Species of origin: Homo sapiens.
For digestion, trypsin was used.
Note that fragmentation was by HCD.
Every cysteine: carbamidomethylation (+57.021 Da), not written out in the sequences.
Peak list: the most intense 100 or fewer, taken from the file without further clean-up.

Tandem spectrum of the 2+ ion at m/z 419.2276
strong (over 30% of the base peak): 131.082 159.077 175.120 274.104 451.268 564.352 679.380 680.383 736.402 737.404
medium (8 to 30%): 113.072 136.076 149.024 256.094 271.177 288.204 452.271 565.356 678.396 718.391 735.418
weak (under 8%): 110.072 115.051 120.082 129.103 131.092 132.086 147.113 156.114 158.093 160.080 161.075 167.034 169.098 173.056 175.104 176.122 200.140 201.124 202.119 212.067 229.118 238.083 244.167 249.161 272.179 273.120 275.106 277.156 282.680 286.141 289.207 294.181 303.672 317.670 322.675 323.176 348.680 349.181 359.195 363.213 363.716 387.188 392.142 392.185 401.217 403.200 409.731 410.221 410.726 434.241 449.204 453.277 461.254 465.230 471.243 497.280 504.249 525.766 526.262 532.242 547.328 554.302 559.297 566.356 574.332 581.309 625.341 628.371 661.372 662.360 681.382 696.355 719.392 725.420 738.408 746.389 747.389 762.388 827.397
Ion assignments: 131.08 (a2) | 132.09 (a2 iso1) | 136.08 (imm(Y)) | 158.09 (y1-NH3) | 159.08 (b2) | 160.08 (b2 iso1) | 173.06 (internal GN(deam)) | 175.12 (y1) | 176.12 (y1 iso1) | 201.12 (internal N(deam)L-CO) | 229.12 (internal N(deam)L) | 249.16 (internal LY-CO) | 256.09 (b3-H2O) | 271.18 (y2-NH3) | 272.18 (y2-NH3 iso1) | 274.10 (b3) | 275.11 (b3 iso1) | 277.16 (internal LY) | 282.68 (y4^2) | 286.14 (internal GN(deam)L) | 288.20 (y2) | 289.21 (y2 iso1) | 359.20 (a4) | 387.19 (b4) | 392.19 (internal N(deam)LY) | 410.22 (precursor-H2O^2) | 410.73 (precursor-H2O^2 iso1) | 434.24 (y3-NH3) | 449.20 (internal GN(deam)LY) | 451.27 (y3) | 452.27 (y3 iso1) | 453.28 (y3 iso2) | 532.24 (b5-H2O) | 547.33 (y4-NH3) | 564.35 (y4) | 565.36 (y4 iso1) | 566.36 (y4 iso2) | 679.38 (y5) | 680.38 (y5 iso1) | 681.38 (y5 iso2) | 736.40 (y6) | 737.40 (y6 iso1) | 738.41 (y6 iso2)
Peptide: TGN(deam)LYLR
Reliability: almost certain
Alternative assignments: none found
Modified residues: deamidation on N3 | Elemental formula: C37H60N10O12 | Calculated monoisotopic mass: 836.4392 Da | Backbone bonds with an ion: 6 of 6 | From protein: Gamma-interferon-inducible lysosomal thiol reductase (IFI30, P13284) | Protein positions: 45-51 | Species: Homo sapiens | Measured neutral mass: 836.441 Da